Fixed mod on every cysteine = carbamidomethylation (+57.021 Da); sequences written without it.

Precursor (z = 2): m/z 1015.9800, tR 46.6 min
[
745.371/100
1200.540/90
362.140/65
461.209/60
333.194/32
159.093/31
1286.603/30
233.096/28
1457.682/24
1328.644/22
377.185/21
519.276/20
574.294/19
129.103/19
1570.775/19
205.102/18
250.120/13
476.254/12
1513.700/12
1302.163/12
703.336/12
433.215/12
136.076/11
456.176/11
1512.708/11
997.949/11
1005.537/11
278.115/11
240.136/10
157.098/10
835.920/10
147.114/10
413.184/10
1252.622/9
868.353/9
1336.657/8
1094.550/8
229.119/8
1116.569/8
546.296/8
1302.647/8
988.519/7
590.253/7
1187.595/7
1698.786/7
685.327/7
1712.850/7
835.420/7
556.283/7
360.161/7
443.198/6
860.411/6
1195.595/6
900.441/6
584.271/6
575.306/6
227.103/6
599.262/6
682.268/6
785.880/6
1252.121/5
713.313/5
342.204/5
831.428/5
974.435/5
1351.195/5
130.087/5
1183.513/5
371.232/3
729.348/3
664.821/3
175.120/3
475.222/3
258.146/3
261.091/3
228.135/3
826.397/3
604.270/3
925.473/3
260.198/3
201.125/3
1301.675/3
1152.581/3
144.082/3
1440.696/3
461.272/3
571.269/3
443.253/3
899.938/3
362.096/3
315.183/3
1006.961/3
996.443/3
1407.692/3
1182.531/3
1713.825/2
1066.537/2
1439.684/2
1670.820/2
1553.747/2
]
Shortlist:
1. TMEVIEKPENDPEWWK | confident
Mods: none | Formula: C92H135N21O29S | Calculated mass: 2029.9455 Da | From protein: Cytoplasmic protein NCK2 (NCK2, O43639) | Location: 221-236 | Neutral mass: 2029.945 Da
Fragment annotation: 147.11 -> y1, 333.19 -> y2, 519.28 -> y3, 745.37 -> y5, 860.41 -> y6, 974.44 -> y7, 1200.54 -> y9, 1328.64 -> y10, 664.82 -> y10++, 1457.68 -> y11, 729.35 -> y11++, 1570.78 -> y12, 785.88 -> y12++, 835.42 -> y13++, 899.94 -> y14++, 233.10 -> b2, 362.14 -> b3, 461.21 -> b4, 574.29 -> b5, 703.34 -> b6, 831.43 -> b7, 1286.60 -> b11, 1512.71 -> b13, 1698.79 -> b14, 129.10 -> y1-H2O, 130.09 -> y1-NH3, 315.18 -> y2-H2O, 1182.53 -> y9-H2O, 1183.51 -> y9-NH3, 1439.68 -> y11-H2O, 1553.75 -> y12-NH3, 443.20 -> b4-H2O, 556.28 -> b5-H2O, 685.33 -> b6-H2O, 205.10 -> a2, 433.22 -> a4, 546.30 -> a5, 201.13 -> int. EV-CO, 227.10 -> int. PE, 229.12 -> int. EV, 240.14 -> int. EK-H2O, 258.15 -> int. EK, 261.09 -> int. ME, 342.20 -> int. EVI, 360.16 -> int. MEV, 371.23 -> int. IEK, 413.18 -> int. PEW, 456.18 -> int. PEND, 599.26 -> int. PEWW, 682.27 -> int. PENDPE, 159.09 -> W immonium, 835.92 -> y13++ isotope, 1440.70 -> y11-H2O isotope, 1513.70 -> b13 isotope

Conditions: The sample under study is from Homo sapiens. MS2 fragmentation method: HCD.